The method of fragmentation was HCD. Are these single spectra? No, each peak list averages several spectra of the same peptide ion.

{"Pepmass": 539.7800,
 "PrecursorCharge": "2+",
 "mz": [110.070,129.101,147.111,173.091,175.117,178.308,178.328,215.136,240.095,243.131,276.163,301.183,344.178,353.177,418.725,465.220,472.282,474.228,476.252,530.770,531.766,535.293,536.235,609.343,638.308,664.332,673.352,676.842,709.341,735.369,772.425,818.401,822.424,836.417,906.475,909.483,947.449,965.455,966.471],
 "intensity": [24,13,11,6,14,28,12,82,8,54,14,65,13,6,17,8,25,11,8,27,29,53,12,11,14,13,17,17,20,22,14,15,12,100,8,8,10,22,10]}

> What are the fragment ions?
y1 147.111, y3 301.183, y5 535.293, y6 664.332, y7 735.369, y8 836.417, y9 965.455, b2 243.131, b3 344.178, y1-H2O 129.101, y8-H2O 818.401, y9-H2O 947.449, y9-H2O(2+) 474.228, a2 215.136, p-H2O(2+) 530.770, int(TA) 173.091, imm. H 110.070, y9+i 966.471

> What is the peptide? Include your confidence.
LETAEPHPGK
Match confidence: 0.99

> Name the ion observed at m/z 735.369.
m/z 735.369, ion y7, the last 7 residues (AEPHPGK), charge 1+.

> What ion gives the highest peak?
The signal at m/z 836.417 corresponds to y8, namely the last 8 residues (TAEPHPGK), charge 1+.